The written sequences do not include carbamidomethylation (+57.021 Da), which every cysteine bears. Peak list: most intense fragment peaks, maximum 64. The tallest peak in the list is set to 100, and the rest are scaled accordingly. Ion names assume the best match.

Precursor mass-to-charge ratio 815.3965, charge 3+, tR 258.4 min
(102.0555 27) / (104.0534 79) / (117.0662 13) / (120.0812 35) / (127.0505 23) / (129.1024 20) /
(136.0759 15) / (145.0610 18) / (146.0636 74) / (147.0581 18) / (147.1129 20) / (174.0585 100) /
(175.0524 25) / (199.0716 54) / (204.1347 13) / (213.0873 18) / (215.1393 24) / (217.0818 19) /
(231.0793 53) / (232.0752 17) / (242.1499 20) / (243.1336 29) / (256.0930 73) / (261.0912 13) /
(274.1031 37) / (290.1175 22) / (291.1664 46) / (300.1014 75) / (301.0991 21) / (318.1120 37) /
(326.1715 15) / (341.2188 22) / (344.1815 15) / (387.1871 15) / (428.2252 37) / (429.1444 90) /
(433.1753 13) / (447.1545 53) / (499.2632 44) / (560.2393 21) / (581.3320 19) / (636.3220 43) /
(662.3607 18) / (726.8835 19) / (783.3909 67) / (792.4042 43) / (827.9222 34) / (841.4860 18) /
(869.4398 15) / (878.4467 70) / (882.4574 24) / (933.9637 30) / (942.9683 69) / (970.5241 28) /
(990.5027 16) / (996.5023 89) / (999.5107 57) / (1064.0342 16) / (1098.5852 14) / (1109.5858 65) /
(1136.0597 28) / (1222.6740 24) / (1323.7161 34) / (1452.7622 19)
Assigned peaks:
ion	m/z
y1	147.1129
y2	204.1347
y3	291.1664
y4	428.2252
y5	499.2632
y6	636.3220
y7	783.3909
y8	882.4574
y9	996.5023
y10	1109.5858
y11	1222.6740
y12	1323.7161
y12^2	662.3607
y13	1452.7622
y13^2	726.8835
y14^2	792.4042
y15^2	827.9222
y16^2	878.4467
y17^2	942.9683
y18^2	999.5107
y19^2	1064.0342
y21^2	1136.0597
b1	174.0585
b2	231.0793
b3	318.1120
b4	447.1545
b5	560.2393
y1-H2O	129.1024
y16-H2O^2	869.4398
y17-H2O^2	933.9637
y18-H2O^2	990.5027
b3-H2O	300.1014
b4-H2O	429.1444
a1	146.0636
a3	290.1175
GS-CO internal	117.0662
GS-H2O internal	127.0505
GS internal	145.0610
SE-H2O internal	199.0716
TL internal	215.1393
SE internal	217.0818
EL internal	243.1336
GSE-H2O internal	256.0930
ME internal	261.0912
GSE internal	274.1031
LET-H2O internal	326.1715
LIN internal	341.2188
LET internal	344.1815
GSEL internal	387.1871
ETAM internal	433.1753
imm(E)	102.0555
imm(M)	104.0534
imm(F)	120.0812
Proposed sequence: [+42.0106]-MGSELETAMETLINVFHAHSGK (almost certain, 99%)
Chemical formula: C105H166N28O35S2; Calculated mass: 2443.1512 Da; Mass error: +6.7 ppm; Share of listed intensity explained: 90%; Protein match: Protein S100-A1 (S100A1, P23297); Residues the ladder does not order: none

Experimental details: Organism(s): Homo sapiens. Proteolysis was carried out with trypsin. Fragmentation = HCD.